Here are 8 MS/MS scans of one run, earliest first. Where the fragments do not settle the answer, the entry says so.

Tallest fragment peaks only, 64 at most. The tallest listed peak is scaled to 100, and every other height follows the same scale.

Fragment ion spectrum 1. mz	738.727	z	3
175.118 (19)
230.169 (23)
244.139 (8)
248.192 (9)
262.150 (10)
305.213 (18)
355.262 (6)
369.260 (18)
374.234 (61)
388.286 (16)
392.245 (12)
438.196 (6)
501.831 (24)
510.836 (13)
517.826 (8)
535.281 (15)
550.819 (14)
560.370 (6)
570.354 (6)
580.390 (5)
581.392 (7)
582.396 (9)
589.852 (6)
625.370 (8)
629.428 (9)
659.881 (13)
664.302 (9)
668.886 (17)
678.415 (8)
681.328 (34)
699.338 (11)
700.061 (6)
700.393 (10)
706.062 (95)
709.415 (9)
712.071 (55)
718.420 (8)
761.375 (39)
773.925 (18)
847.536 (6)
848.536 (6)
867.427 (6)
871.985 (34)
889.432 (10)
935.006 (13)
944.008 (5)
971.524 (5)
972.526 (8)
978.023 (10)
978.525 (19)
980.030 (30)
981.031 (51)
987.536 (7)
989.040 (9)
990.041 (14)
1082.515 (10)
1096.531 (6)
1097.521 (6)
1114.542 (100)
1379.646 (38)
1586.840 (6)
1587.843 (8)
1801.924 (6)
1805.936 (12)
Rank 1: (+304.21)-S(+79.97)PVK(+304.21)PQQPESTTAR
Estimated probability: 98%
Other candidates: nothing close
Peaks accounted for: y1 175.118 | cleaved tag 305.213 | b4-H3PO4++ 501.831 | y5 535.281 | b4++ 550.819 | b3-H3PO4 570.354 | PVK(+304.21) internal 629.428 | b7-H3PO4++ 678.415 | precursor-H3PO4+++ 706.062 | y7 761.375 | y11++ 773.925 | y13++ 871.985 | y8 889.432 | y10-H2O 1096.531 | y10-NH3 1097.521 | y10 1114.542

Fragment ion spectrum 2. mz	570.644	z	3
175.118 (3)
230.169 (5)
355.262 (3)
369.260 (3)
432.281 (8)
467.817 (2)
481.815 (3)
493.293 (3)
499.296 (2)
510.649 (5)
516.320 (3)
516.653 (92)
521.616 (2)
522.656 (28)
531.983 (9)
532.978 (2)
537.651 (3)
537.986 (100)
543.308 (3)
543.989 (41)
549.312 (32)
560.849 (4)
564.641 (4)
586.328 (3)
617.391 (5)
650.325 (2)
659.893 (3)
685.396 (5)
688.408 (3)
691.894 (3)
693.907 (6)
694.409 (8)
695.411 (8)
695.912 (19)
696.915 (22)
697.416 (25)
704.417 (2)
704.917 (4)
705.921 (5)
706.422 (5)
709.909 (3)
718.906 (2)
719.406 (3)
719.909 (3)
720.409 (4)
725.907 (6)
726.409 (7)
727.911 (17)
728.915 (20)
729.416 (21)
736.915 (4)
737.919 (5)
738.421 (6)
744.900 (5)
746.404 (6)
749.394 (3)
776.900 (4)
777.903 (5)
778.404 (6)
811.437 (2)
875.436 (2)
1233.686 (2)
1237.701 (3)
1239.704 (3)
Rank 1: (+304.21)-K(+304.21)GS(+79.97)VSALM(+15.99)GR
Estimated probability: 85%
Other candidates: anything else, 15%
Peaks accounted for: y1 175.118 | b1++ 369.260 | b3-H3PO4++ 432.281 | b4-H3PO4++ 481.815 | y5-CH4SO 499.296 | precursor-H3PO4+++ 537.986 | precursor-CH4SO+++ 549.312 | b6-H3PO4++ 560.849 | precursor-H2O+++ 564.641 | y6-CH4SO 586.328 | b7-H3PO4++ 617.391 | y6 650.325 | y7-CH4SO 685.396 | y7 749.394 | y9-H3PO4 875.436

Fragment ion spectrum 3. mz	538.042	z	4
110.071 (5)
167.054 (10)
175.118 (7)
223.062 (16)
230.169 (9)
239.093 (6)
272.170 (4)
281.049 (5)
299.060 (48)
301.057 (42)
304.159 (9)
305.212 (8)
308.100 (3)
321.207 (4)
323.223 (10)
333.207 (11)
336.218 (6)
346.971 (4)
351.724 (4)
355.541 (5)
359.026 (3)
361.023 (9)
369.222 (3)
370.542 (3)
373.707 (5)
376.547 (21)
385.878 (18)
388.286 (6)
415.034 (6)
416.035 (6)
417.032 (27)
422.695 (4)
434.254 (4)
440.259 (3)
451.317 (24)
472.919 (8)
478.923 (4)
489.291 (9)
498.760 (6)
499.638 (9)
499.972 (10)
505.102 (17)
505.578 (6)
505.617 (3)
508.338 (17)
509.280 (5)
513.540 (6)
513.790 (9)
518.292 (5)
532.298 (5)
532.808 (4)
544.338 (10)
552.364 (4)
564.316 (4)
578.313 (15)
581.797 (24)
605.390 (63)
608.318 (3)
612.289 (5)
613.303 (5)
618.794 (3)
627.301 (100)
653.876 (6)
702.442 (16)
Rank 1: (+304.21)-VGT(+79.97)PTRPC(+57.02)PPPPGK(+304.21)
Estimated probability: 90%
Other candidates: (+304.21)-VGTPT(+79.97)RPC(+57.02)PPPPGK(+304.21), 5%
Peaks accounted for (first sequence): cleaved tag 305.212 | y4++ 351.724 | y6-NH3++ 440.259 | y1 451.317 | b6++ 498.760 | y2 508.338 | precursor-H3PO4++++ 513.540 | precursor-H3PO4++++ iso1 513.790 | b3-H3PO4 544.338 | b8-H3PO4++ 578.313 | y3 605.390 | PTRPC(+57.02) internal 612.289 | b8-NH3++ 618.794 | b8++ 627.301 | y4 702.442

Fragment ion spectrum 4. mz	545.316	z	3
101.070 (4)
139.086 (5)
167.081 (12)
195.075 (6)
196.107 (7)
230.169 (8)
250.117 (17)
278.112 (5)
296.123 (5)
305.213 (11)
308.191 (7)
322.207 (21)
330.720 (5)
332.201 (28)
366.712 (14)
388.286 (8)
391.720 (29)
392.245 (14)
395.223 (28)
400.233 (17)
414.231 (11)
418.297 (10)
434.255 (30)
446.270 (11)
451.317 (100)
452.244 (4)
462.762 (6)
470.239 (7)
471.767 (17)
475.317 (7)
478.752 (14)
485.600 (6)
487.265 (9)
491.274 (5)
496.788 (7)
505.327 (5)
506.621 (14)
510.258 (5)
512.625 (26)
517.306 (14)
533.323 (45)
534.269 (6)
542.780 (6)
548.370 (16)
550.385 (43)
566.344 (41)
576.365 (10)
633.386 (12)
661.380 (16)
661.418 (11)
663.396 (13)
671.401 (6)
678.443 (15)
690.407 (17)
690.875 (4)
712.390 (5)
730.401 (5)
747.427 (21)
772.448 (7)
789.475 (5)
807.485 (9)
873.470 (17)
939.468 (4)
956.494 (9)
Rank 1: (+304.21)-EVQS(-18.01)PEQVK(+304.21)
Estimated probability: 90%
Other candidates: nothing close
Peaks accounted for: immonium Q 101.070 | S(-18.01)PE-H2O internal 278.112 | S(-18.01)PE internal 296.123 | cleaved tag 305.213 | b1 434.255 | y1 451.317 | a2 505.327 | b2 533.323 | y2 550.385 | a3 633.386 | b3 661.380 | y3-NH3 661.418 | y3 678.443 | b4-H2O 712.390 | b4 730.401 | y4-H2O 789.475 | y4 807.485 | b6-NH3 939.468 | b6 956.494

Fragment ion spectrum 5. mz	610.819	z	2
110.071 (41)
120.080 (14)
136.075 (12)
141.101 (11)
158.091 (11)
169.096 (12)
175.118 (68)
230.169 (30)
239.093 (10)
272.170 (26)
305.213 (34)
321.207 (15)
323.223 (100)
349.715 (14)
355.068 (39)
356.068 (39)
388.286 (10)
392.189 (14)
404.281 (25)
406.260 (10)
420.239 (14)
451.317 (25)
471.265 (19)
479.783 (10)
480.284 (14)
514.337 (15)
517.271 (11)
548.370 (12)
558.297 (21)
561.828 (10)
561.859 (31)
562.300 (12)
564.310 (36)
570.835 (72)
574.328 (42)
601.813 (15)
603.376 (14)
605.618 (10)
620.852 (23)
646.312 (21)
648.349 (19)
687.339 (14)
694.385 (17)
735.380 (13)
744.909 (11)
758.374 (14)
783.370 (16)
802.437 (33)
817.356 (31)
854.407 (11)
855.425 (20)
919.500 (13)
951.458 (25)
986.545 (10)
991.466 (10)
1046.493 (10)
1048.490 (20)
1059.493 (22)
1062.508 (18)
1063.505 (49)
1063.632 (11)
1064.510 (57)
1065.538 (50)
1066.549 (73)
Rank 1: (+304.21)-VGAAY(+79.97)SLR
Estimated probability: 25%
Other candidates: (+304.21)-VGAAYS(+79.97)LR, 5%; anything else, 70%
Peaks accounted for (first sequence): immonium Y 136.075 | y1-NH3 158.091 | y1 175.118 | cleaved tag 305.213 | b1 404.281 | b3-H2O 514.337 | precursor-H3PO4++ 561.828 | precursor-H2O++ 601.813 | b4 603.376 | y7 817.356

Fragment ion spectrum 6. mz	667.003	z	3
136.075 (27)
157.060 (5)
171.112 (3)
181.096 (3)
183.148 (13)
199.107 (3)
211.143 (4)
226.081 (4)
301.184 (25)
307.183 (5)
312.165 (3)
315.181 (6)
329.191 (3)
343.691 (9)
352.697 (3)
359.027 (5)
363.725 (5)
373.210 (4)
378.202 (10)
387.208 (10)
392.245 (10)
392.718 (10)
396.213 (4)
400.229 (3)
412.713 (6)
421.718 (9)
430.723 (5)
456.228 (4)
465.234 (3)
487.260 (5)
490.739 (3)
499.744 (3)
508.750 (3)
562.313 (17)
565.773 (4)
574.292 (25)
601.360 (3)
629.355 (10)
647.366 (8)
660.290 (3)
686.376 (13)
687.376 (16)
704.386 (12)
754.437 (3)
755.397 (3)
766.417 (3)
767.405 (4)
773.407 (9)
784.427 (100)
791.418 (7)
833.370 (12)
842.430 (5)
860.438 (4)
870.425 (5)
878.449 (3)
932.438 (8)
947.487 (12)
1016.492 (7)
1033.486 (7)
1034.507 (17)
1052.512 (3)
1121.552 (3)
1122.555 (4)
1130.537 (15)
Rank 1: (+304.21)-SS(-18.01)SVGSSSSYPISSAGPR
Estimated probability: 45%
Other candidates: (+304.21)-SSS(-18.01)VGSSSSYPISSAGPR, 45%; anything else, 10%
Peaks accounted for (first sequence): immonium Y 136.075 | S(-18.01)S internal 157.060 | PI-CO internal 183.148 | PI internal 211.143 | y3-NH3 312.165 | y3 329.191 | b1 392.245 | y8++ 392.718 | y4 400.229 | y5 487.260 | y6 574.292 | b4-H2O 629.355 | b4 647.366 | b5-H2O 686.376 | y7 687.376 | b5 704.386 | y8-H2O 766.417 | y8-NH3 767.405 | b6-H2O 773.407 | y8 784.427 | b6 791.418 | b7-H2O 860.438 | b7 878.449 | y9 947.487 | b9 1052.512 | y11 1121.552 | y11 iso1 1122.555

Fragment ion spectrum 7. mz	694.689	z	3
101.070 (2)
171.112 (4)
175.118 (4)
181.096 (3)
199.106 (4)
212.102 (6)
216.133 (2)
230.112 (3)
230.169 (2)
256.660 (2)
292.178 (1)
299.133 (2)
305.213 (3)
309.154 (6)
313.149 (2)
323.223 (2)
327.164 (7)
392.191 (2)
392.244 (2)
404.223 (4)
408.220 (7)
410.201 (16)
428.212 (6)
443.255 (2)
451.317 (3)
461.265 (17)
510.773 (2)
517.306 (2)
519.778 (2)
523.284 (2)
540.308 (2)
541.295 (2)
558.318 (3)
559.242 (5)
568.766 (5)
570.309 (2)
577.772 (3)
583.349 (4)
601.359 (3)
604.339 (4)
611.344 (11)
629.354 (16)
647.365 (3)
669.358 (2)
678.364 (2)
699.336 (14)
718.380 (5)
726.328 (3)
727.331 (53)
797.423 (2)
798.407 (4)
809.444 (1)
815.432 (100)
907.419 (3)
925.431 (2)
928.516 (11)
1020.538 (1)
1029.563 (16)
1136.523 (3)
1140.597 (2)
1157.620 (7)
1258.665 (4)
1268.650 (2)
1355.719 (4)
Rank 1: (+304.21)-SS(+79.97)PAPTQTLPNSITQR
Estimated probability: 98%
Other candidates: nothing close
Peaks accounted for: immonium Q 101.070 | PT-CO internal 171.112 | y1 175.118 | PT-H2O internal 181.096 | PT internal 199.106 | PN internal 212.102 | TQ internal 230.112 | PNS internal 299.133 | cleaved tag 305.213 | PTQ-H2O internal 309.154 | PTQ internal 327.164 | b1 392.244 | y3 404.223 | y7++ 408.220 | PTQT internal 428.212 | b2-H3PO4 461.265 | y4 517.306 | PTQTL internal 541.295 | b3-H3PO4 558.318 | b2 559.242 | y10-H2O++ 570.309 | y5 604.339 | b4-H3PO4 629.354 | y12-H2O++ 669.358 | y12++ 678.364 | a4 699.336 | y6 718.380 | b4 727.331 | y7-H2O 797.423 | y7-NH3 798.407 | y7 815.432 | b6-H2O 907.419 | b6 925.431 | y8 928.516 | y9 1029.563 | b8-H2O 1136.523 | y10-NH3 1140.597 | y10 1157.620 | y11 1258.665 | y12 1355.719

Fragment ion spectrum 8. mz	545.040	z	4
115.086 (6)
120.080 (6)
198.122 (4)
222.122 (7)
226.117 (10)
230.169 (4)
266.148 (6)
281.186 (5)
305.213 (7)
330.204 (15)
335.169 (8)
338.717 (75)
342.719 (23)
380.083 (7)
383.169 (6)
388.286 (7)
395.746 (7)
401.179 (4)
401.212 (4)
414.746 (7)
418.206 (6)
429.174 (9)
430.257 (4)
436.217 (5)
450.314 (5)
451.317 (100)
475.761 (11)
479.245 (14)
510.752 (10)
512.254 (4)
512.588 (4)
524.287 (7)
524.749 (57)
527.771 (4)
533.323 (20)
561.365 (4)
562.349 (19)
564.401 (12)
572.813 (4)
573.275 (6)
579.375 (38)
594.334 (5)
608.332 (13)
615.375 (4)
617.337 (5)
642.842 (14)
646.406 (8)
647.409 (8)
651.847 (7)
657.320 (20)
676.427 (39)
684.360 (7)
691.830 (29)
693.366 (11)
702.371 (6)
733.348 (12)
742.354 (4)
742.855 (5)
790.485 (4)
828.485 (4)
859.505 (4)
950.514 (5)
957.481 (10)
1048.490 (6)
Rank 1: (+304.21)-RFS(+79.97)LC(+57.02)PPASTPQK(+304.21)
Estimated probability: 95%
Other candidates: nothing close
Peaks accounted for: immonium F 120.080 | PQ-CO internal 198.122 | PQ internal 226.117 | PPA internal 266.148 | cleaved tag 305.213 | y3-NH3++ 330.204 | y3++ 338.717 | b4-H3PO4++ 395.746 | b4-NH3++ 436.217 | y1 451.317 | b5-H3PO4++ 475.761 | b6-H3PO4++ 524.287 | b5++ 524.749 | y2-H2O 561.365 | y2-NH3 562.349 | b7-H3PO4++ 572.813 | b6++ 573.275 | y2 579.375 | b8-H3PO4++ 608.332 | b9-H3PO4++ 651.847 | b8++ 657.320 | y3 676.427 | b9-H2O++ 691.830 | y10-NH3++ 693.366 | b10-H3PO4++ 702.371 | b10-H2O++ 742.354 | b10-H2O++ iso1 742.855 | b4-H3PO4 790.485 | b5-H3PO4 950.514 | b5 1048.490

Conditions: Experimental condition: fraction: 6. enzyme=trypsin. The technique used to fragment the peptides was HCD.